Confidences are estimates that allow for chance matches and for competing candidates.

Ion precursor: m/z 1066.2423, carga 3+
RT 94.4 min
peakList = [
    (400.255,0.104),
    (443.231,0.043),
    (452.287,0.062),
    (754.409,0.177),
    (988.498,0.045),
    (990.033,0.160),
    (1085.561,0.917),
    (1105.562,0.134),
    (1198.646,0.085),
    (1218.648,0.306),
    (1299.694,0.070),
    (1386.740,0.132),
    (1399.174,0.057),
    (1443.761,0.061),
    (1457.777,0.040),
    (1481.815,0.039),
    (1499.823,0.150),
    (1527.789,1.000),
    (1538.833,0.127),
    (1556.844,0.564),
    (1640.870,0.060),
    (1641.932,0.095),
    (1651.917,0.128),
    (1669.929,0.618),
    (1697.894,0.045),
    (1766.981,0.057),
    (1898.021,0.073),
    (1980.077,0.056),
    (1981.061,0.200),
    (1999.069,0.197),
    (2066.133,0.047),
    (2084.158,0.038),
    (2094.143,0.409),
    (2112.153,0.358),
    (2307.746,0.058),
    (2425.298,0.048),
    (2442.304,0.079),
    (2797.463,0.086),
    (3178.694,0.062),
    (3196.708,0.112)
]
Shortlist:
1. STHPPQGTVTVLPALGLPMTLPSFPEQPVGK [90%]
Molecular formula: C146H234N36O42S
Theoretical neutral mass: 3195.7002 Da
Bonds covered: 12 of 30
Order taken from the database: S1-V11, P13-A14, P22-F24, P25-Q27, P28-K31
Peak identities: 400.255 -> y4, 443.231 -> internal LPMT, 452.287 -> internal PALGL, 754.409 -> y7, 990.033 -> y19(2+), 1085.561 -> y10, 1105.562 -> b11, 1198.646 -> y11, 1218.648 -> b12, 1299.694 -> y12, 1386.740 -> b14, 1481.815 -> b15-18, 1499.823 -> b15, 1527.789 -> y14, 1538.833 -> b16-18, 1556.844 -> b16, 1640.870 -> y15, 1641.932 -> a17, 1651.917 -> b17-18, 1669.929 -> b17, 1697.894 -> y16, 1766.981 -> b18, 1898.021 -> b19, 1981.061 -> b20-18, 1999.069 -> b20, 2084.158 -> a21, 2094.143 -> b21-18, 2112.153 -> b21, 2425.298 -> b24-18, 2797.463 -> b27, 3196.708 -> p

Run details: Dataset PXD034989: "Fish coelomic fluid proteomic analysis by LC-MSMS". Digest: trypsin. Acquisition was done on timsTOF Pro.